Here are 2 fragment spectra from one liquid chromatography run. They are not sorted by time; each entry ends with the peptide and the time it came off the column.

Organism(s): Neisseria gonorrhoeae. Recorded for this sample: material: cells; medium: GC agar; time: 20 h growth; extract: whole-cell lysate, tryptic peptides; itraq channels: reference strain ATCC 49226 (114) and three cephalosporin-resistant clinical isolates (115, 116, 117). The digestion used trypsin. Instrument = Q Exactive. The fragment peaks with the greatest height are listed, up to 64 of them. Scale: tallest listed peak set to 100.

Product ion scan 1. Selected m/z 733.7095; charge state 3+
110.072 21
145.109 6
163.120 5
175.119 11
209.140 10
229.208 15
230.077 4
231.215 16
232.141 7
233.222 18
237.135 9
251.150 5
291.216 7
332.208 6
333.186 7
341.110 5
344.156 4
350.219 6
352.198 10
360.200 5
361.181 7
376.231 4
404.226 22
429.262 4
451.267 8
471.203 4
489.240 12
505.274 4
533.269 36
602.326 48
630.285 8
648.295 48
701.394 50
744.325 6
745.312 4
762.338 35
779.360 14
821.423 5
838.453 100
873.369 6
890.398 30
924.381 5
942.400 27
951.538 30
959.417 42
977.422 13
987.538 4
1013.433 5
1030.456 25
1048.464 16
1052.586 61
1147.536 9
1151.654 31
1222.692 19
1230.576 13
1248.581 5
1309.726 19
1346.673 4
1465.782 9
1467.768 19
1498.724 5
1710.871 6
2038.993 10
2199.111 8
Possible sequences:
#1 (itraq4)-STAEDNQSAVTIHVLQGER [high, 99%]
Fragment annotation: y7 (838.453); y9 (1052.586); y6 (701.394); b5 (648.295); y5 (602.326); b8-H2O (959.417); b4 (533.269); b6 (762.338); y10 (1151.654); y8 (951.538); b7 (890.398); b9-H2O (1030.456); b3 (404.226); Imm-H (110.072); y12 (1309.726); y11 (1222.692); b9 (1048.464); b11-H2O (1230.576); b8 (977.422); y4 (489.240); y1 (175.119); internal HV-CO (209.140); internal TIH (352.198); internal HV (237.135); b10 (1147.536); p (2199.111); b5-H2O (630.285); internal VTIH (451.267); b2 (333.186); b1 (232.141); y3 (361.181); b7-NH3 (873.369); b15 (1710.871); internal IHV (350.219); b6-H2O (744.325); intact tag (145.109); internal IH (251.150); b11 (1248.581); b13 (1498.724); y7-NH3 (821.423); a3 (376.231); internal DN (230.077); b6-NH3 (745.312); a4 (505.274); y3-NH3 (344.156)
Recorded at 49.5 min

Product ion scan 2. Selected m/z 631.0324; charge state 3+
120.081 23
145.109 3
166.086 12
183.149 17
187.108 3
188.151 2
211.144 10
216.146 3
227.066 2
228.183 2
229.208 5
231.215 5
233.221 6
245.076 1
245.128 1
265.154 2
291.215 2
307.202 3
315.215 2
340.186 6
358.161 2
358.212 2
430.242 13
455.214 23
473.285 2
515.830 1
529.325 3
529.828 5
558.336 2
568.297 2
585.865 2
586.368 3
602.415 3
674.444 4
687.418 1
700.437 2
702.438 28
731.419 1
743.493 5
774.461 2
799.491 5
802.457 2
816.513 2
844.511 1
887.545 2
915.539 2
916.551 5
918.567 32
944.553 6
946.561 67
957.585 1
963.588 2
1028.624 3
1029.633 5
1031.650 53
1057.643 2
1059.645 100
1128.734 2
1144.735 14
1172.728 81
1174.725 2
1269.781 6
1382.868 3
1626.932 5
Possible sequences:
#1 (itraq4)-AVDK(itraq4)PFLLPIEDVF [high, 99%]
Fragment annotation: b7 (1059.645); b8 (1172.728); b6 (946.561); a7 (1031.650); a6 (918.567); b4 (702.438); Imm-F (120.081); internal PIED (455.214); internal LP-CO (183.149); a8 (1144.735); b3 (430.242); y1 (166.086); internal LP (211.144); b9 (1269.781); internal PIE (340.186); b12 (1626.932); b5 (799.491); a4 (674.444); b10 (1382.868); intact tag (145.109); b1 (216.146); a1 (188.151); internal IED (358.161); b2 (315.215); internal ED-H2O (227.066); internal PFL (358.212); y2 (265.154); internal ED (245.076); internal PF (245.128)
Recorded at 106.8 min